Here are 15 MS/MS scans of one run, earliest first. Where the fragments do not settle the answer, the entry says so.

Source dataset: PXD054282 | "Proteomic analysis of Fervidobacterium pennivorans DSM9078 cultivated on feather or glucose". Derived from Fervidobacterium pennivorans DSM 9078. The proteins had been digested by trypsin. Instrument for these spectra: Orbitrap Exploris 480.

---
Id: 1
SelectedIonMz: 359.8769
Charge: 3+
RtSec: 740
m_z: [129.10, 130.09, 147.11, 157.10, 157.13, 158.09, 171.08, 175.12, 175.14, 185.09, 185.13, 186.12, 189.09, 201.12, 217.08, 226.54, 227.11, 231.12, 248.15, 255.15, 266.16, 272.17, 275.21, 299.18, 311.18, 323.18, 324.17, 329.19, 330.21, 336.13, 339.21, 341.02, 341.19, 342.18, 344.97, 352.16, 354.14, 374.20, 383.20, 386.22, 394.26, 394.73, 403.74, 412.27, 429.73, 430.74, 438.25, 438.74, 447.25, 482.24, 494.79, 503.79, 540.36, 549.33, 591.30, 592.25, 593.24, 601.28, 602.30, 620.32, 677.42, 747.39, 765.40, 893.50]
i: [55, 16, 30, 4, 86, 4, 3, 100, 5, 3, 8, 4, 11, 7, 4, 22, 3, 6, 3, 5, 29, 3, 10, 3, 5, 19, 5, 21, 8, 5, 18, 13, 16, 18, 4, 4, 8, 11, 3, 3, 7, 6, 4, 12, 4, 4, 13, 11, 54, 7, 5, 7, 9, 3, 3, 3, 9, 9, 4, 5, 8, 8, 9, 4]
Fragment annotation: 129.10 = y1-H2O | 130.09 = y1-NH3 | 147.11 = y1 | 157.13 = a2 | 185.13 = b2 | 275.21 = y2 | 336.13 = SEH-H2O internal | 339.21 = y5++ | 354.14 = SEH internal | 394.26 = y3-H2O | 394.73 = y6-H2O++ | 403.74 = y6++ | 412.27 = y3 | 438.25 = y7-H2O++ | 438.74 = y7-NH3++ | 447.25 = y7++ | 482.24 = SEHK internal | 494.79 = y8-H2O++ | 503.79 = y8++ | 540.36 = y4 | 677.42 = y5 | 893.50 = y7
Candidate peptides:
1) AISEHKHKK, 99%

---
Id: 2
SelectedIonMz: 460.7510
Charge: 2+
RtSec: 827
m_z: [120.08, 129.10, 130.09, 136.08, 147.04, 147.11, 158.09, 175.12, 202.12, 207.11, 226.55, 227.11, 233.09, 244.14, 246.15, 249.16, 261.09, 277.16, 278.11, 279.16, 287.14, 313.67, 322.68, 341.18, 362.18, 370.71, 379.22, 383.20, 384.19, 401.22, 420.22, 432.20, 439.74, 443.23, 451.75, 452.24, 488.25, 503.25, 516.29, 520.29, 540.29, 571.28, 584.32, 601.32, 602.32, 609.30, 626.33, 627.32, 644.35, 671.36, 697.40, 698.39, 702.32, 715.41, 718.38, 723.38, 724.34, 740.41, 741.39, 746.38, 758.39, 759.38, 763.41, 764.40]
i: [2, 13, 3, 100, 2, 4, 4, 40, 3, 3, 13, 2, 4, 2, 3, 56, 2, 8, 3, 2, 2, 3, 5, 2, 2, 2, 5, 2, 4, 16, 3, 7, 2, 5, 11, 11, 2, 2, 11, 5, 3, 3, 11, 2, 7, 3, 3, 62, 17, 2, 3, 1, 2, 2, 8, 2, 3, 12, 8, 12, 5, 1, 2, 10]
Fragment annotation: 136.08 = Imm-Y | 158.09 = y1-NH3 | 175.12 = y1 | 244.14 = SR internal | 249.16 = a2 | 277.16 = b2 | 279.16 = y4++ | 287.14 = y2-NH3 | 313.67 = y5-H2O++ | 322.68 = y5++ | 370.71 = y6-NH3++ | 379.22 = y6++ | 383.20 = y3-H2O | 384.19 = y3-NH3 | 401.22 = y3 | 451.75 = parent-H2O++ | 452.24 = parent-NH3++ | 520.29 = b4 | 540.29 = y4-NH3 | 626.33 = y5-H2O | 627.32 = y5-NH3 | 644.35 = y5 | 718.38 = a6 | 740.41 = y6-NH3 | 746.38 = b6
Candidate peptides:
1) YISRPER, 80%
2) another sequence or form, 20%

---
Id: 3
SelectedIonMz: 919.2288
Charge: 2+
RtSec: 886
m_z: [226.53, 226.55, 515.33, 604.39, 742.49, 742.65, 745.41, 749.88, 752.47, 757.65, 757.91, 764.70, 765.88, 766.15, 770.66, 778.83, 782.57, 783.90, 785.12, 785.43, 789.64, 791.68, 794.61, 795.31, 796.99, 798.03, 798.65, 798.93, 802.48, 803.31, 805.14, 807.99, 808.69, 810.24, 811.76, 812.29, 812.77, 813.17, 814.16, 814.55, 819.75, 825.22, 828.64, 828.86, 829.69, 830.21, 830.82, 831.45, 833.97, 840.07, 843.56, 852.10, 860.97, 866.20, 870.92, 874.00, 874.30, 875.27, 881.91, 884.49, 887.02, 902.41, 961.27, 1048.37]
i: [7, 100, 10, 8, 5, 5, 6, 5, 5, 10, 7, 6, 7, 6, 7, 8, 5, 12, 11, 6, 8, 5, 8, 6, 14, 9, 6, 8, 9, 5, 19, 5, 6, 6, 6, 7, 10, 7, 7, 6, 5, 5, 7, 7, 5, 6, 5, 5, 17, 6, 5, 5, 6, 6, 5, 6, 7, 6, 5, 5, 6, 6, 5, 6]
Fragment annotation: none
Candidate peptides: unknown

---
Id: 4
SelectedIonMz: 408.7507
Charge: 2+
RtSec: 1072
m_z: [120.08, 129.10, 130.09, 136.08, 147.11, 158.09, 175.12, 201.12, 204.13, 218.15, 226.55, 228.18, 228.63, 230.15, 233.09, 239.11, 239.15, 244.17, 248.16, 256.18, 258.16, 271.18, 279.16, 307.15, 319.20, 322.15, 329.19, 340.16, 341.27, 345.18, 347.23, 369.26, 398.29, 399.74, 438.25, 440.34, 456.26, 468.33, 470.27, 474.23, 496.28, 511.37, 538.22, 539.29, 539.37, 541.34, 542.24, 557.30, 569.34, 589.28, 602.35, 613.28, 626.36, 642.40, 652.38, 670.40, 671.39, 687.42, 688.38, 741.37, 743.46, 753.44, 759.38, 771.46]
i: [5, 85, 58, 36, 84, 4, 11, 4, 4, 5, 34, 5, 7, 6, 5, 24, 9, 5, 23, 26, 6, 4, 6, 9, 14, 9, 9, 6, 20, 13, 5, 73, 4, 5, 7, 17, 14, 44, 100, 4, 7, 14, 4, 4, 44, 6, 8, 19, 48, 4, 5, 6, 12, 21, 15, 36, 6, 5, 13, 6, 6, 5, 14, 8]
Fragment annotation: none
Candidate peptides: not identified
Part of the spectrum fits: RVIVAMTHTAK, charge 3, m/z 409.57; its peaks: 147.11 = y1 | 218.15 = y2 | 256.18 = b2 | 319.20 = y3 | 369.26 = b3 | 456.26 = y4 | 468.33 = b4 | 539.37 = b5 | 557.30 = y5 | 759.38 = y7

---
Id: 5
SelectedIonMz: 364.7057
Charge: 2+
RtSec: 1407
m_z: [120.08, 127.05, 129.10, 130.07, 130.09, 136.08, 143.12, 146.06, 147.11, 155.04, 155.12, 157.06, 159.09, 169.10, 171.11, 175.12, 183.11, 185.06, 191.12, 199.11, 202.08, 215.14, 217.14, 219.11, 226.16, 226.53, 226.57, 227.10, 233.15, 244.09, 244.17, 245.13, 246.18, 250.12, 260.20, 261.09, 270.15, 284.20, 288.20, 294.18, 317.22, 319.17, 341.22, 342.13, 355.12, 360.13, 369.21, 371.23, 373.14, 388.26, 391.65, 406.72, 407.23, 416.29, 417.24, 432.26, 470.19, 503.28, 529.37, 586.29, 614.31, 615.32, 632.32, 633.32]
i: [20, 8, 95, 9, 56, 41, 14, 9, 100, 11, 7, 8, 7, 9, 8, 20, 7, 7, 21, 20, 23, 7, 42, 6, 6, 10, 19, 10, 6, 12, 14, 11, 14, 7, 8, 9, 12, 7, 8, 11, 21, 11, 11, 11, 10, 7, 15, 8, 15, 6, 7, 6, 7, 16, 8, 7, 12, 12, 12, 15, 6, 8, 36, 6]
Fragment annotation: none
Candidate peptides: unassigned

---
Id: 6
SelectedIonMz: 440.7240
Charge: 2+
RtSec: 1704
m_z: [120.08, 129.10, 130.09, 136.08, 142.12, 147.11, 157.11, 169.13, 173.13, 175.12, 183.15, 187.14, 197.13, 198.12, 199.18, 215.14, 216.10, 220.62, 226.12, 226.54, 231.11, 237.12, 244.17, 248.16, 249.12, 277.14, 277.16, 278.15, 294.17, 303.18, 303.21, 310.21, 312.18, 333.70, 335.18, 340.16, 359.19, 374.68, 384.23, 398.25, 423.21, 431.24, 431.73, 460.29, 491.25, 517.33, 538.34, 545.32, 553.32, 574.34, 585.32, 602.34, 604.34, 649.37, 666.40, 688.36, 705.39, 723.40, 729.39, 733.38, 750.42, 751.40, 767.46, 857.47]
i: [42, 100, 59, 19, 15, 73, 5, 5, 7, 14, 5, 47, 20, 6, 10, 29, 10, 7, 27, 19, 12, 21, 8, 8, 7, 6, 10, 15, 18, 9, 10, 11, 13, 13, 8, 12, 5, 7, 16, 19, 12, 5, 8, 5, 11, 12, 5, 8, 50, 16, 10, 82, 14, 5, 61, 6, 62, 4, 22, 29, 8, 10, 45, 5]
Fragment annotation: 120.08 = Imm-F | 129.10 = y1-H2O | 130.09 = y1-NH3 | 147.11 = y1 | 237.12 = y4-H2O++ | 248.16 = y2 | 249.12 = a2 | 359.19 = y3-H2O | 491.25 = y4 | 604.34 = y5 | 733.38 = y6-H2O | 751.40 = y6
Candidate peptides:
1) EFLNETK, 80%
2) another sequence or form, 20%
Probable co-eluting peptide: RALGFGMK, charge 2, m/z 440.25; its peaks: 278.15 = y2 | 335.18 = y3 | 398.25 = b4 | 545.32 = b5 | 602.34 = b6

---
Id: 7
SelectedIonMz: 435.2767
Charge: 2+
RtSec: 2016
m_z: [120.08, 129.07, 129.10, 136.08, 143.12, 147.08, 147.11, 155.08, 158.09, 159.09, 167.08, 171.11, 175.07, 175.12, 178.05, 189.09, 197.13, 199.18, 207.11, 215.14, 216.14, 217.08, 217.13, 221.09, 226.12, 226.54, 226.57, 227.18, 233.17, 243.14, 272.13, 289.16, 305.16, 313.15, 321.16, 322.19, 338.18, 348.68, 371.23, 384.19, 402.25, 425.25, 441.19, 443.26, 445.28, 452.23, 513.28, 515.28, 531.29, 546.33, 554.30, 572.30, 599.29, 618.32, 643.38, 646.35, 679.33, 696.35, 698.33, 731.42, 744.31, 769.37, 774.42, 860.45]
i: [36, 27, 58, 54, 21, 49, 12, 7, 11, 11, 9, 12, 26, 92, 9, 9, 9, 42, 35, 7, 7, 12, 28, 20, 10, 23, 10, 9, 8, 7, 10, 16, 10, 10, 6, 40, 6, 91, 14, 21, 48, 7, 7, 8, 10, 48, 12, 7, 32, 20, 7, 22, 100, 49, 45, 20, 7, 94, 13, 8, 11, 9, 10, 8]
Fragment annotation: 129.10 = y1-H2O | 147.11 = y1 | 199.18 = a2 | 227.18 = b2 | 322.19 = y6++ | 371.23 = y3-NH3 | 445.28 = y4 | 546.33 = y5 | 643.38 = y6
Candidate peptides:
1) ILPTGQIK, 70%
2) another sequence or form, 30%
Probable co-eluting peptide: NSKIEISELNR, charge 3, m/z 434.91; its peaks: 175.12 = y1 | 289.16 = y2 | 402.25 = y3 | 443.26 = b4 | 531.29 = y4 | 572.30 = b5 | 618.32 = y5 | 860.45 = y7

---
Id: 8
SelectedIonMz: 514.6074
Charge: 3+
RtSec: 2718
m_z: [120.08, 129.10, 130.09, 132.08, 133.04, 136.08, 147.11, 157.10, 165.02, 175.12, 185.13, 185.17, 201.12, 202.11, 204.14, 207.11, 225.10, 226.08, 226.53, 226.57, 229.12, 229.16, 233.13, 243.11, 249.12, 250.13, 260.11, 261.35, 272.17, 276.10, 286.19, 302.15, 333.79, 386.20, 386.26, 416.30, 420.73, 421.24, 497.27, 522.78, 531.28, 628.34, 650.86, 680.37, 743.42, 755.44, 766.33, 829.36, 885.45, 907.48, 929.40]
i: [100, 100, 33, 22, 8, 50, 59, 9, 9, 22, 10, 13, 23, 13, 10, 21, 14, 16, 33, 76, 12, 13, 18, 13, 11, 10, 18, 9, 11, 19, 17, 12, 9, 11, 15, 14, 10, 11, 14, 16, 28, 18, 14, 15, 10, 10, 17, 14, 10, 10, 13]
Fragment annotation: none
Candidate peptides: unidentified

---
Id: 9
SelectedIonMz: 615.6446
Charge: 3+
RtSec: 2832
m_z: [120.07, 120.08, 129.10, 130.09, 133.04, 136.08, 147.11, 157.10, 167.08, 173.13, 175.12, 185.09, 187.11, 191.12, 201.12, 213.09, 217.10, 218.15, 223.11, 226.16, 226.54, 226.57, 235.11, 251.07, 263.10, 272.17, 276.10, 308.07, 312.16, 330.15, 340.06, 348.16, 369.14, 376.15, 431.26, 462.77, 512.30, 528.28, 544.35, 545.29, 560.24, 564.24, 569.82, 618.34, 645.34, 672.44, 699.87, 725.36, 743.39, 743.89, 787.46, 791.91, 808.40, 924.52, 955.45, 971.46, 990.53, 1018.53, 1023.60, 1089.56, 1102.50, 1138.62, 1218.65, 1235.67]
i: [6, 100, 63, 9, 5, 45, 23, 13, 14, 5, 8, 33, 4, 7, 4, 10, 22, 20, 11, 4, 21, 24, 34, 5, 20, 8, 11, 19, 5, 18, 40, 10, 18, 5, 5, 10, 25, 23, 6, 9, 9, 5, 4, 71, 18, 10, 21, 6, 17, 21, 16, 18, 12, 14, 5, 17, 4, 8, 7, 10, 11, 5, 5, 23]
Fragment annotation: none
Candidate peptides: not identified

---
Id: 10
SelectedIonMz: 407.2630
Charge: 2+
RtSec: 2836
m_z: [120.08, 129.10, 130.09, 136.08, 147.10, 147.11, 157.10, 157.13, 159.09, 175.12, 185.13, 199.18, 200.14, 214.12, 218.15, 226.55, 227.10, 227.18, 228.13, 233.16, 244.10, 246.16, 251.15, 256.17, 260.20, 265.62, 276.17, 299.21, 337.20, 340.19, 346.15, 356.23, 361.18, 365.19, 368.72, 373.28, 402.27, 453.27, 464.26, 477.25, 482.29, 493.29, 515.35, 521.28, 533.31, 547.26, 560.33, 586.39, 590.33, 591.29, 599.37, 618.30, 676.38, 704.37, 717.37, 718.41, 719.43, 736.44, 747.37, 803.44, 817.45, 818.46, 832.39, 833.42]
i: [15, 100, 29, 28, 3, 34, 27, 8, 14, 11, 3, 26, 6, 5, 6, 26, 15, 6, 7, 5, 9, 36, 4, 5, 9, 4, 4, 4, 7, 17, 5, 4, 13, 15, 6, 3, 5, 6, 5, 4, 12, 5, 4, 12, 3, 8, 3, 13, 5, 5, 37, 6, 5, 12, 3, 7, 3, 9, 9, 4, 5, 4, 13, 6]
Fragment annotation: 129.10 = y1-H2O | 130.09 = y1-NH3 | 147.11 = y1 | 200.14 = a3 | 218.15 = y2 | 228.13 = b3 | 402.27 = y4 | 515.35 = y5 | 586.39 = y6
Candidate peptides:
1) GGIAIAIAK, 90%

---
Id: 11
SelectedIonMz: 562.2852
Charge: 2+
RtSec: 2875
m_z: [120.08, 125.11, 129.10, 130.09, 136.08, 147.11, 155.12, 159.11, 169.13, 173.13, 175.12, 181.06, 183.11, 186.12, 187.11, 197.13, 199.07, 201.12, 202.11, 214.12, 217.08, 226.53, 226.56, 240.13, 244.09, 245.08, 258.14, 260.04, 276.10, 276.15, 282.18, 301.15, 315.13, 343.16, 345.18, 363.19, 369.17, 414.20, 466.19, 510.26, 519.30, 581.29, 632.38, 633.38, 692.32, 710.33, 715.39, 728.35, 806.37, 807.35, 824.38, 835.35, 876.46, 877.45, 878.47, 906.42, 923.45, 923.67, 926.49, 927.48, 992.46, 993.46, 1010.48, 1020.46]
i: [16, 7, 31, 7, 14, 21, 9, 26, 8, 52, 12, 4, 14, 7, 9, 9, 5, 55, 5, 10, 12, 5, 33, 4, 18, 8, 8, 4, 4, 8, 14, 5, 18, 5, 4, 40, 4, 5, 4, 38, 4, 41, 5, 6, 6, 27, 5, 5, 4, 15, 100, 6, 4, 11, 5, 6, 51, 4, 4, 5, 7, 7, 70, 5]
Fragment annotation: 120.08 = Imm-F | 129.10 = y1-H2O | 130.09 = y1-NH3 | 147.11 = y1 | 159.11 = SV-CO internal | 173.13 = a2 | 183.11 = b2-H2O | 186.12 = VN-CO internal | 187.11 = SV internal | 199.07 = SE-H2O internal | 201.12 = b2 | 214.12 = VN internal | 217.08 = SE internal | 244.09 = NE internal | 258.14 = y2-H2O | 276.15 = y2 | 282.18 = b3-H2O | 301.15 = SVN internal | 315.13 = NEA internal | 343.16 = VNE internal | 345.18 = y3-H2O | 363.19 = y3 | 414.20 = VNEA internal | 510.26 = y4 | 581.29 = y5 | 692.32 = y6-H2O | 710.33 = y6 | 806.37 = y7-H2O | 807.35 = y7-NH3 | 824.38 = y7 | 906.42 = y8-NH3 | 923.45 = y8 | 992.46 = y9-H2O | 993.46 = y9-NH3 | 1010.48 = y9
Candidate peptides:
1) LSVNEAFSEK, 99%

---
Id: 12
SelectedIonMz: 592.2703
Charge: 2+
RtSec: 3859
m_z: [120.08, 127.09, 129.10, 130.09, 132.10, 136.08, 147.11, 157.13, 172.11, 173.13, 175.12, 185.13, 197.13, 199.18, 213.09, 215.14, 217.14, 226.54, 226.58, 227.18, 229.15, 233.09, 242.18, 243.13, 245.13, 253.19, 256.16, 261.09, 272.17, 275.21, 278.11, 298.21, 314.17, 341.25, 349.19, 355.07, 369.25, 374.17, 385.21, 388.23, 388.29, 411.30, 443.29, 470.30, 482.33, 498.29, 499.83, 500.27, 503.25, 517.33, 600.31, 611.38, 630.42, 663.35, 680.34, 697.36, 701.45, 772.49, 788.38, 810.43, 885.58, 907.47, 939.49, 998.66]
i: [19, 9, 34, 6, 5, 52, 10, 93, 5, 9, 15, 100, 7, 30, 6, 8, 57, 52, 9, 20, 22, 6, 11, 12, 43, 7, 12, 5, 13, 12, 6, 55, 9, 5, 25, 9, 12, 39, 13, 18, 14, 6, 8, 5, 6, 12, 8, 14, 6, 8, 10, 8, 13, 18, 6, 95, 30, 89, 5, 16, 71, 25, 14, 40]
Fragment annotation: none
Candidate peptides: no confident match
Part of the spectrum fits: MLEIPPDVGGR, charge 2, m/z 592.31; its peaks: 175.12 = y1 | 245.13 = b2 | 374.17 = b3 | 388.23 = y4 | 503.25 = y5 | 600.31 = y6 | 697.36 = y7 | 939.49 = y9

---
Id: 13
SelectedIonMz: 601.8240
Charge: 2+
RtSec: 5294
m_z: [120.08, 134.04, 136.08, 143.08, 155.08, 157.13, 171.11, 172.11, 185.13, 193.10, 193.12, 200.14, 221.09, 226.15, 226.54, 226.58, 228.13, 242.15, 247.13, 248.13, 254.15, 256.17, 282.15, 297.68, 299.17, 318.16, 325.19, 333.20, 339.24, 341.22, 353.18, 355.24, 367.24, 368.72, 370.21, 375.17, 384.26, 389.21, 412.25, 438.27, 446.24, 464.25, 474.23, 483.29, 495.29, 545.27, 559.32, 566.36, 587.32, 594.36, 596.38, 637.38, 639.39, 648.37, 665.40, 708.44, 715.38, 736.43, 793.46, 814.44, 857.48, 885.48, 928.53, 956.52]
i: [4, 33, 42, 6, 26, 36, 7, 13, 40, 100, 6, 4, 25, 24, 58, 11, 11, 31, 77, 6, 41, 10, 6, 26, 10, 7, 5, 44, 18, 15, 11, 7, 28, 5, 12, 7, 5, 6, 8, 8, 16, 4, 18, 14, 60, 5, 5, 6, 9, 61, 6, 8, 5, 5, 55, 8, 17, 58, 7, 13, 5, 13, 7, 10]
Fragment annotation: none
Candidate peptides: unassigned

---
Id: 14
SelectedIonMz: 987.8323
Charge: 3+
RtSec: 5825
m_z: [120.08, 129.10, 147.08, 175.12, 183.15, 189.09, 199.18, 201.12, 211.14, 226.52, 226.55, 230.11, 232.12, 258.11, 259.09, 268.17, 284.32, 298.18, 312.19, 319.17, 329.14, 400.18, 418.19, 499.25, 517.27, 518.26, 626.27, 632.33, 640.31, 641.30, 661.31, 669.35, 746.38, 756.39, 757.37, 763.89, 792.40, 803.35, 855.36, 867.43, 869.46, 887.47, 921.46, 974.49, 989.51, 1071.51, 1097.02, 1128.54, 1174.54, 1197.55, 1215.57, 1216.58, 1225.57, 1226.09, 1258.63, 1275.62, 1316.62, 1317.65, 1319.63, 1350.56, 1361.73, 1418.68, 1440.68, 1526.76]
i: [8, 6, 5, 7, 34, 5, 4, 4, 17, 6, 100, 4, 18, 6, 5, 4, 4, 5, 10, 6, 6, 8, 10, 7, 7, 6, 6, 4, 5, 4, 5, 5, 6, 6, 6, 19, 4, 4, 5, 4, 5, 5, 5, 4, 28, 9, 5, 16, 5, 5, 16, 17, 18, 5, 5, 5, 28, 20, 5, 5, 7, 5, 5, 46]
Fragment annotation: none
Candidate peptides: no reliable match

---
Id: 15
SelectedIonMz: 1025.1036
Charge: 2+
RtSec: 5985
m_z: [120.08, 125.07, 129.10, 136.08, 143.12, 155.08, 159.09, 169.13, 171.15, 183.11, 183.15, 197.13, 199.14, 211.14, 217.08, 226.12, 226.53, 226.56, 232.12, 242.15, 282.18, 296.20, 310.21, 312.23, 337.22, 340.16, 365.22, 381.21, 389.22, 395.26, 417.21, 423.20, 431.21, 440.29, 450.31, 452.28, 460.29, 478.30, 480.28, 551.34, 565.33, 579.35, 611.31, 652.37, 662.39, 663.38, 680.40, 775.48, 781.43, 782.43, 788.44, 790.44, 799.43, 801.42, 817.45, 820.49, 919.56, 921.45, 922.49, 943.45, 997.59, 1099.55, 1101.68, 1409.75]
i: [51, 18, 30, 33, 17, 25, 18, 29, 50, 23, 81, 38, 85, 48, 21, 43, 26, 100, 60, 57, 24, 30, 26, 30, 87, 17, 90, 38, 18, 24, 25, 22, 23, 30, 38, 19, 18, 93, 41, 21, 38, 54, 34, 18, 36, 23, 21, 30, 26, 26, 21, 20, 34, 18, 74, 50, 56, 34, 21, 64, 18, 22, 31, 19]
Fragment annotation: none
Candidate peptides: unassigned